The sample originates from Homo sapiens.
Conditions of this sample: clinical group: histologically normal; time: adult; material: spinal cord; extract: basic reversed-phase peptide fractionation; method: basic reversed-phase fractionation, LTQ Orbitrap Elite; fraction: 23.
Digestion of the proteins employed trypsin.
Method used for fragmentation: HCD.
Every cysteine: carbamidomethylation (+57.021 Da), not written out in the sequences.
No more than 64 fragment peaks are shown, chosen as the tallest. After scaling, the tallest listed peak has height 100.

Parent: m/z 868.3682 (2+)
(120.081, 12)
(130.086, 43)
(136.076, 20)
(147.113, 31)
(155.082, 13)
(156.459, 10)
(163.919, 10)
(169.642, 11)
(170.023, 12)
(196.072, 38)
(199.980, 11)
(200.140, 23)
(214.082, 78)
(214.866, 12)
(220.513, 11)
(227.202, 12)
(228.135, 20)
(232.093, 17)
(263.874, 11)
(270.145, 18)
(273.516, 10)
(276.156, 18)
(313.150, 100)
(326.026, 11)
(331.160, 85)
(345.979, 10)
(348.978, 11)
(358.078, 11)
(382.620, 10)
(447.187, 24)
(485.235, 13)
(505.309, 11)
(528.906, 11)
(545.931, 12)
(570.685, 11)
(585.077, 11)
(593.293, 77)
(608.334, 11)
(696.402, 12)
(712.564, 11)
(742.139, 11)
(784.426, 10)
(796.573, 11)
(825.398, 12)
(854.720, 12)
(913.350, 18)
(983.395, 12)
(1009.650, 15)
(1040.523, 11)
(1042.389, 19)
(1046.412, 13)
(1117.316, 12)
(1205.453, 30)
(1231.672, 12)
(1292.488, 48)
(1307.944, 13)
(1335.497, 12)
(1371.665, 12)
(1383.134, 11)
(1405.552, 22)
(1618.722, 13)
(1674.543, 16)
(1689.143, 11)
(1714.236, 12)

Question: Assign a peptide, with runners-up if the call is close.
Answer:
#1 (carb)-STVISYECCPGYEK, near certain, 99%

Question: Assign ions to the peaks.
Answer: 130.086 (y1-NH3); 136.076 (imm(Y)); 147.113 (y1); 155.082 (internal PG); 214.082 (b2-H2O); 232.093 (b2); 276.156 (y2); 313.150 (b3-H2O); 331.160 (b3); 447.187 (internal PGYE); 593.293 (y5); 913.350 (y7); 983.395 (b8); 1042.389 (y8); 1205.453 (y9); 1292.488 (y10); 1405.552 (y11)

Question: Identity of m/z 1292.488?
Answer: m/z 1292.488, ion y10, the last 10 residues (SYECCPGYEK), charge 1+.

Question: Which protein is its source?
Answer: Transforming growth factor-beta-induced protein ig-h3 (TGFBI, Q15582), residues 77 to 90.

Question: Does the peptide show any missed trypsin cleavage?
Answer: Missed sites: 0.

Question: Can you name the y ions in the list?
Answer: y1, y2, y5, y7, y8, y9, y10 and y11.